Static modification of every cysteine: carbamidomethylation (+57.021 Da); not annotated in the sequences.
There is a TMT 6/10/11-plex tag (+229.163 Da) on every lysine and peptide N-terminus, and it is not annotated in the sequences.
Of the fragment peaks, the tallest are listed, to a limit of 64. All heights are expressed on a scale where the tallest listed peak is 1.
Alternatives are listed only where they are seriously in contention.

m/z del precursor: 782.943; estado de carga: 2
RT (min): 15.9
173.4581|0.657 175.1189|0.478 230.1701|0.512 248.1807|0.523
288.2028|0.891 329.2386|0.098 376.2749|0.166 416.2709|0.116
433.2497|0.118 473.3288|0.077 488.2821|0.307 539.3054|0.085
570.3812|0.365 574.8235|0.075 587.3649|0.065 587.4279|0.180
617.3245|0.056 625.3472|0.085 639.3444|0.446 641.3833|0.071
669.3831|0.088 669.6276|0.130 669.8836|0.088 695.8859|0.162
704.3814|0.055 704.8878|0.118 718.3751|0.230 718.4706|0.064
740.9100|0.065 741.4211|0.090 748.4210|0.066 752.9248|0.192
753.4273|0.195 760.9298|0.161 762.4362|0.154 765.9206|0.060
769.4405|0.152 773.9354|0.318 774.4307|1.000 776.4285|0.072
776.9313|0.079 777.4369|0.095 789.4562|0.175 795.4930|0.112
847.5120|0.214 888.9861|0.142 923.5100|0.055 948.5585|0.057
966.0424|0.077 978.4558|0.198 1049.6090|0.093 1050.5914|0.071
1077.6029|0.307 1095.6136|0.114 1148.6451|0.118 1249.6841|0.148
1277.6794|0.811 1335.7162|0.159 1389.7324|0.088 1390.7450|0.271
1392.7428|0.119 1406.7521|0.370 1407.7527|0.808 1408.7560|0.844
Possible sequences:
- KMETEAELR 99%
Monoisotopic mass: 1563.8696 Da; Protein match: Cilia- and flagella-associated protein 45 (CFAP45, Q9UL16); Organism: Homo sapiens; Observed mass: 1563.871 Da; Residues the ladder does not order: none
Ions assigned: 175.1189 is y1, 230.1701 is cleaved tag, 288.2028 is y2, 488.2821 is y4, 539.3054 is b5^2, 574.8235 is b6^2, 587.4279 is b1, 617.3245 is y5, 639.3444 is b7^2, 695.8859 is b8^2, 718.3751 is y6, 718.4706 is b2, 773.9354 is precursor-H2O^2, 774.4307 is precursor-NH3^2, 847.5120 is b3, 948.5585 is b4, 978.4558 is y8, 1049.6090 is a5, 1077.6029 is b5, 1148.6451 is b6, 1249.6841 is a7, 1277.6794 is b7

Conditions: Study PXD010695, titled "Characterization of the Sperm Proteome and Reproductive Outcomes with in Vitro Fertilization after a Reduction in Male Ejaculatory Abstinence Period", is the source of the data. Sample from Homo sapiens. Protease for the digest: trypsin. Fragmentation: HCD; instrument: Orbitrap Fusion.